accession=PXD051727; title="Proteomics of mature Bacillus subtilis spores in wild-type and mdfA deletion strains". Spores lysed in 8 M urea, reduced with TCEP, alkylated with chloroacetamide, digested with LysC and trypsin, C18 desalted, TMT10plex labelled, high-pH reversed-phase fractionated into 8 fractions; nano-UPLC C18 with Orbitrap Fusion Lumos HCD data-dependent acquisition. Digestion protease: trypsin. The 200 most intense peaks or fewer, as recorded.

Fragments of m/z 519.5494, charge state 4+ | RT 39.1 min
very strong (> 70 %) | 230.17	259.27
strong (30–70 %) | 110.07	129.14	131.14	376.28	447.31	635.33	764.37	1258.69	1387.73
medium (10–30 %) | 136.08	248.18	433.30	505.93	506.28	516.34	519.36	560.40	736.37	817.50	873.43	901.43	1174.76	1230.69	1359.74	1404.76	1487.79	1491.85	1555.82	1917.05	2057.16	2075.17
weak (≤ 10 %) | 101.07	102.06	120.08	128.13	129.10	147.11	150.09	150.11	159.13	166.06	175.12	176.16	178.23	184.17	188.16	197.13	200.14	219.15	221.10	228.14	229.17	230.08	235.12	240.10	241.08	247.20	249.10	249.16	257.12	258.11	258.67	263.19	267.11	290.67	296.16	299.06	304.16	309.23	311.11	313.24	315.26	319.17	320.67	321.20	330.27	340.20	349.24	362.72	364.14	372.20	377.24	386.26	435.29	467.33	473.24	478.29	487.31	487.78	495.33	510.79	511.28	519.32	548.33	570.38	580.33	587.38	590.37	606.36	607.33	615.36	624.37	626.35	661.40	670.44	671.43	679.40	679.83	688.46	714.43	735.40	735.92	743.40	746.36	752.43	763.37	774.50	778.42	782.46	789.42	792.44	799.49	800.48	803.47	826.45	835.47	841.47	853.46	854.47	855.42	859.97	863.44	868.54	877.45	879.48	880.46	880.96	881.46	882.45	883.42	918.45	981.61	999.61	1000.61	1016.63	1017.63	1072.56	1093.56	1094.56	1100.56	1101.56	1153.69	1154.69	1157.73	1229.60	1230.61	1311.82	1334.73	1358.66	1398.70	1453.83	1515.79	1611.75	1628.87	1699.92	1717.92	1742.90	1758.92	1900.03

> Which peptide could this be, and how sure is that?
{"[TMT6plex]-FEEEHK[TMT6plex]EQLAK[TMT6plex]": "99%"}

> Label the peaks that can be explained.
- Q immonium, 101.07
- E immonium, 102.06
- H immonium, 110.07
- F immonium, 120.08
- reporter, 128.13
- reporter, 129.14
- reporter, 131.14
- intact tag, 230.17
- int. EQ-H2O, 240.10
- int. EH-H2O, 249.10
- int. EQ, 258.11
- int. EH, 267.11
- a1, 349.24
- y1, 376.28
- b1, 377.24
- y2, 447.31
- int. HK[TMT6plex]-CO, 467.33
- a2, 478.29
- int. K[TMT6plex]E, 487.31
- int. HK[TMT6plex], 495.33
- b8^3+, 505.93
- b2, 506.28
- y3, 560.40
- int. EHK[TMT6plex]-H2O, 606.36
- a3, 607.33
- int. EHK[TMT6plex], 624.37
- b3, 635.33
- y4-H2O, 670.44
- y4-NH3, 671.43
- y4, 688.46
- a4, 736.37
- b4-H2O, 746.36
- int. HK[TMT6plex]EQ, 752.43
- b4, 764.37
- y5-H2O, 799.49
- y5-NH3, 800.48
- y5, 817.50
- a5, 873.43
- b5-H2O, 883.42
- b5, 901.43
- y6-NH3, 1157.73
- y6, 1174.76
- a6, 1230.69
- b6, 1258.69
- y7, 1311.82
- a7, 1359.74
- b7, 1387.73
- a8, 1487.79
- b8, 1515.79
- b9, 1628.87
- b10, 1699.92
- precursor, 2075.17

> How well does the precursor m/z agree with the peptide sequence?
We calculate m/z 519.5490, so the error is +0.8 ppm.

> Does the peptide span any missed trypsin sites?
1 skipped, after K6.